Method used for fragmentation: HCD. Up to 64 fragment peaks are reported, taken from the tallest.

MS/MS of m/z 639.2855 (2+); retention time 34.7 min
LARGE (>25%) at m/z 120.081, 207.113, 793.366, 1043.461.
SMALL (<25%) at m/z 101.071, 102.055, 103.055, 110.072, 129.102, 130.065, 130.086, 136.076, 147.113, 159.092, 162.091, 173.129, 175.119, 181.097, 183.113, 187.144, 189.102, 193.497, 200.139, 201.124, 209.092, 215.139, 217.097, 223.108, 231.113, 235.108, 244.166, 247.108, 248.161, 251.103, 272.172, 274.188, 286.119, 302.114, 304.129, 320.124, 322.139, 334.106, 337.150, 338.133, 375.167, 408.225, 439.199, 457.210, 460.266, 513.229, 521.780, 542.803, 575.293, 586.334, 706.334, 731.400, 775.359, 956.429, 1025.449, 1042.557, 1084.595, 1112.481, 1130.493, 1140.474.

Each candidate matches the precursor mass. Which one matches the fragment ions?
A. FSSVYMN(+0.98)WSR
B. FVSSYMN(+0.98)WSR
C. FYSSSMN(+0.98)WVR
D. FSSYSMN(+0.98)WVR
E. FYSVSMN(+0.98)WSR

Answer D: FSSYSMN(+0.98)WVR.

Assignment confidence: 99%
Annotated peaks: y1 (175.119), y2 (274.188), y3 (460.266), y4 (575.293), y5 (706.334), y6 (793.366), y7 (956.429), y8 (1043.461), y9 (1130.493), b2 (235.108), b3 (322.139), y6-H2O (775.359), y8-H2O (1025.449), y8-H2O²⁺ (513.229), y9-H2O (1112.481), b2-H2O (217.097), b3-H2O (304.129), a2 (207.113), int(SY-CO) (223.108), int(SY) (251.103), int(N(+0.98)W) (302.114), int(SSY-H2O) (320.124), int(SMN(+0.98)) (334.106), int(SSY) (338.133), F immonium (120.081), Y immonium (136.076), W immonium (159.092)